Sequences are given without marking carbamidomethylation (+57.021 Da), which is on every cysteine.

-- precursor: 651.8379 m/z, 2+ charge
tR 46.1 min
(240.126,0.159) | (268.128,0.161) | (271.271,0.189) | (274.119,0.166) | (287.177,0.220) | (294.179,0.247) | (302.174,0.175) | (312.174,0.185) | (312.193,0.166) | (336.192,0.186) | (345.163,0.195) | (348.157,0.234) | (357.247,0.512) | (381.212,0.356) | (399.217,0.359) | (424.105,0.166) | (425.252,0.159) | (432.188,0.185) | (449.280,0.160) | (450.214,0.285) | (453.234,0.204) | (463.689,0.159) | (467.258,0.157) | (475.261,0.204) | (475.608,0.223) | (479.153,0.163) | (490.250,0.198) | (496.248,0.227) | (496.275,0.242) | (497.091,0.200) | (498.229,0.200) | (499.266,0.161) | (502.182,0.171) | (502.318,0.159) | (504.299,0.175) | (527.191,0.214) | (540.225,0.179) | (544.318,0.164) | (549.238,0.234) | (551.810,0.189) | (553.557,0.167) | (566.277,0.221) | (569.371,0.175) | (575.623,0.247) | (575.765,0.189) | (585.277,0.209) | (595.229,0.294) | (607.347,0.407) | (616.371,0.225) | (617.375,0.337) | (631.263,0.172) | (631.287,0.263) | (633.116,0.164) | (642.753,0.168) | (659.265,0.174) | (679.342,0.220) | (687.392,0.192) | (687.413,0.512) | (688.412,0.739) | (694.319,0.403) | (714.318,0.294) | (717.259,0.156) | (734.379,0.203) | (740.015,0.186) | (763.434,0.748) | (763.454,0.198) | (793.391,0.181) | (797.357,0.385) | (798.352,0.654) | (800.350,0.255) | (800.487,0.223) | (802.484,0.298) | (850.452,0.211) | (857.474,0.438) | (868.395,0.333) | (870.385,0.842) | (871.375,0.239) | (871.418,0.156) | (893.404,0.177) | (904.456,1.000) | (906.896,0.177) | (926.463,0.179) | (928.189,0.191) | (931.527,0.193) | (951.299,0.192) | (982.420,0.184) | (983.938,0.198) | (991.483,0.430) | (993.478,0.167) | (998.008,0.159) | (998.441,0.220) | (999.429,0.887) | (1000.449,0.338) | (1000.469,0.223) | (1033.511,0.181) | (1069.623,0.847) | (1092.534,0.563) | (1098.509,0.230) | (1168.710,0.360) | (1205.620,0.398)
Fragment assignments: 294.18: b3-H2O+, 312.19: b3+, 381.21: b4-H2O+, 399.22: b4+, 490.25: y4-H2O+, 496.25: y9++, 496.28: b5+, 694.32: y6+, 904.46: y8+, 926.46: b9+, 991.48: y9+, 1092.53: y10+, 1205.62: y11+
Proposed sequence: PLTSPIEGMVMK (0.99)
Formula: C57H99N13O17S2; Calculated mass: 1301.6723 Da; Explained intensity: 17%; Cleavages seen: 7 of 11; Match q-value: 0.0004; Measured neutral mass: 1301.661 Da; Stretches of unproven order: E7-M9, V10-K12

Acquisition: The sample: organism: Macaca fascicularis; material: sperm. Proteolysis was carried out with trypsin. MS used: timsTOF Pro.